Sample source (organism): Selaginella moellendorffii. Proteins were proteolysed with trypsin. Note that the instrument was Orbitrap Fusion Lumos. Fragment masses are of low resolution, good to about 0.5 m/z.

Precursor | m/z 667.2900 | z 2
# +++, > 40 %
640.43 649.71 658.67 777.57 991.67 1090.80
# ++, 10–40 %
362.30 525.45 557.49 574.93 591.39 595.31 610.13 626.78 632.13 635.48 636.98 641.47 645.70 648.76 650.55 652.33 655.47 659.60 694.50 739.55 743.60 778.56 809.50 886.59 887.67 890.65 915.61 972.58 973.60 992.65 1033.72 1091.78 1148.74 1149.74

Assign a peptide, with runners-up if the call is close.
* ANDM(ox)FVDYSQK	0.99

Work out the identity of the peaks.
- y3, 362.30
- y4, 525.45
- y9(2+), 574.93
- b5, 595.31
- y10(2+), 632.13
- y5, 640.43
- y5 isotope, 641.47
- p-H2O(2+), 658.67
- b6, 694.50
- y6, 739.55
- b7, 809.50
- y7, 886.59
- y7 isotope, 887.67
- b8, 972.58
- b8 isotope, 973.60
- y8, 1033.72
- y9, 1148.74
- y9 isotope, 1149.74